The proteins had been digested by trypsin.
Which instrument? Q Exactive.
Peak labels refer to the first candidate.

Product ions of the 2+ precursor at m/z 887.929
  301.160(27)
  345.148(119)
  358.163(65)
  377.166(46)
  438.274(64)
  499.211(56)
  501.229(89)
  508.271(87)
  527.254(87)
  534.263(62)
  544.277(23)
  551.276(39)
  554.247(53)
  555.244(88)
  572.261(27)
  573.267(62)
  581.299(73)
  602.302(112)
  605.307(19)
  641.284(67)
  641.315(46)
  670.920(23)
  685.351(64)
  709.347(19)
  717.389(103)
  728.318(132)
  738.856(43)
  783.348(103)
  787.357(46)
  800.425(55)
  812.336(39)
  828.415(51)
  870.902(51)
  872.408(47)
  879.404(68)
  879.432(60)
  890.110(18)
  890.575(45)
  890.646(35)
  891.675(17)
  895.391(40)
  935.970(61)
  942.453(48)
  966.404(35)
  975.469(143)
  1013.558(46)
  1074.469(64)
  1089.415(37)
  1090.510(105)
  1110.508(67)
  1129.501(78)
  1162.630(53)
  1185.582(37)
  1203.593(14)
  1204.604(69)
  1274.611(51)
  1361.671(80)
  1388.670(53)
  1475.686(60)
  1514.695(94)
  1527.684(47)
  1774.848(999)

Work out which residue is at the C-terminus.
Lysine, i.e. K.

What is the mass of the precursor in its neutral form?
Computed: 1773.843 Da. Method: (m/z − 1.00728) × 2.

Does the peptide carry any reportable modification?
None to report.

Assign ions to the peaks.
377.166 (y3 +DDK) | 717.389 (y6 +LAR) | 975.469 (y8 +EE) | 1090.510 (y9 +D) | 1203.593 (y10 +L) | 602.302 (y10++) | 1274.611 (y11 +A) | 1361.671 (y12 +S) | 1475.686 (y13 +N) | 501.229 (b5) | 572.261 (b6 +A) | 685.351 (b7 +L) | 828.415 (y7-H2O) | 1185.582 (y10-H2O) | 554.247 (b6-H2O) | 555.244 (b6-NH3) | 783.348 (b8-NH3) | 879.404 (p-NH3++) | 1774.848 (p) | 358.163 (internal LDE)

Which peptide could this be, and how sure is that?
DALNSALDEELARDDK (0.99)